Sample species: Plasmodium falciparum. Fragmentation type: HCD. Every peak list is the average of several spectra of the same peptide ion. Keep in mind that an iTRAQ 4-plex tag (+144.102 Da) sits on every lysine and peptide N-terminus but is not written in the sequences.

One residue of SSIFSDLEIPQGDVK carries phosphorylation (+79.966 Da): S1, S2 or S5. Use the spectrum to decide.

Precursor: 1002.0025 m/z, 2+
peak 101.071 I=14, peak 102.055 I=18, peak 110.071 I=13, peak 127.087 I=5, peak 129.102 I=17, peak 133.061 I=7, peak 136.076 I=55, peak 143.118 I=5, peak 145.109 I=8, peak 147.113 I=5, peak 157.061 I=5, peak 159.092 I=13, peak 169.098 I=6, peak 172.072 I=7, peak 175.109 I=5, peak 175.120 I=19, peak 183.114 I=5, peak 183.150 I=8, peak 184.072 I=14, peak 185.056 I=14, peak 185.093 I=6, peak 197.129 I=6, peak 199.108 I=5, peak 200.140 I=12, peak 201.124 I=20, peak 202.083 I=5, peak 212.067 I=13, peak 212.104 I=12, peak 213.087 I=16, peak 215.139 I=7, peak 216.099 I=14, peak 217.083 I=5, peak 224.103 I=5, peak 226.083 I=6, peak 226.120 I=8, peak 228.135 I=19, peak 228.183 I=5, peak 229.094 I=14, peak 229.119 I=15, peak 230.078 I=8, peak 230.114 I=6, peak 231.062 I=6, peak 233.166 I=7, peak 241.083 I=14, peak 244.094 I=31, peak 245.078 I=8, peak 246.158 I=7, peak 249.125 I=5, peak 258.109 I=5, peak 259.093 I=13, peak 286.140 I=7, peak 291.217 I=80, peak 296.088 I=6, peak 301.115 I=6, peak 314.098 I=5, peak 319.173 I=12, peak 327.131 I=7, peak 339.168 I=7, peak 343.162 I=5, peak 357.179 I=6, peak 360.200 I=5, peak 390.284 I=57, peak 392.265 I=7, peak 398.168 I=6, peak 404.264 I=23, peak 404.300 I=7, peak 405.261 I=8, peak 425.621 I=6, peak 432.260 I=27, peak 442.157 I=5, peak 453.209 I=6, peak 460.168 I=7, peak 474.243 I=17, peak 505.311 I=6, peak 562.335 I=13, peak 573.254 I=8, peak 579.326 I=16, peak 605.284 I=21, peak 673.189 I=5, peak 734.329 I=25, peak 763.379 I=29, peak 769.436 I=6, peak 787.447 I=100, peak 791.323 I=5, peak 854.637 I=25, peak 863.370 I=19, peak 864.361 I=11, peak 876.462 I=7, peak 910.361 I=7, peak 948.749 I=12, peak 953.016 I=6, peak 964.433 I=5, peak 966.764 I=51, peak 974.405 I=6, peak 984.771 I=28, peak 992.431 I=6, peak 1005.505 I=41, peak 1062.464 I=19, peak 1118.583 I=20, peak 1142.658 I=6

The ions b2 at 319.173, b3 at 432.260 and b4 at 579.326 fit S5 and not S2. b2 at 319.173, b3 at 432.260 and b4 at 579.326 can be explained by S5 but not by S1. It sits on S5: SSIFS(+79.97)DLEIPQGDVK.

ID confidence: 99%
Interpreted peaks:
- y1, 291.22
- y2, 390.28
- y3, 505.31
- y4, 562.34
- y6, 787.45
- y9, 1142.66
- b2, 319.17
- b3, 432.26
- b4, 579.33
- y6-H2O, 769.44
- b6-H3PO4, 763.38
- b7-H3PO4, 876.46
- b8-H3PO4, 1005.51
- b9-H3PO4, 1118.58
- a3, 404.26
- parent-H3PO4^2, 953.02
- QGD internal, 301.12
- PQGD internal, 398.17
- Q immonium, 101.07
- E immonium, 102.06
- cleaved tag, 145.11
- a3 isotope, 405.26